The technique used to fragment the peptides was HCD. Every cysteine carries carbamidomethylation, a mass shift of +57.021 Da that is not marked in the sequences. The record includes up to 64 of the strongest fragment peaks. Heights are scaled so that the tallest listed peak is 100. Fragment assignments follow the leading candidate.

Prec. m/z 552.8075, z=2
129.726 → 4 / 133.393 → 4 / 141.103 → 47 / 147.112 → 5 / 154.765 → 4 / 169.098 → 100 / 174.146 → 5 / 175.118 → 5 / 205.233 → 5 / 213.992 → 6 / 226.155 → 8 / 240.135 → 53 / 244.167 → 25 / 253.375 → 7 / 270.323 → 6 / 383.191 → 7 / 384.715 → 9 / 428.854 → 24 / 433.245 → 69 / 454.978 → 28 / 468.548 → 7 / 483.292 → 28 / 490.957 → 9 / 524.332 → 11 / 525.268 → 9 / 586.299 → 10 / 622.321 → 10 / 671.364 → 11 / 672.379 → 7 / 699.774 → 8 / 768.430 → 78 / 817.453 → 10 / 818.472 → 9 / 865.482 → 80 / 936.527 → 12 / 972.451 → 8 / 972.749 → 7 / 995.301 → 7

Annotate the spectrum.
147.112	y1+
244.167	y2+
483.292	y5+
671.364	y7+
768.430	y8+
384.715	y8++
865.482	y9+
433.245	y9++
936.527	y10+
169.098	b2+
240.135	b3+
622.321	b7+
226.155	y2-H2O+
141.103	a2+
383.191	internal-PPST
525.268	internal-PSTPAA

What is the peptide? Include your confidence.
PAAPPSTPAAPK
P(correct): 0.99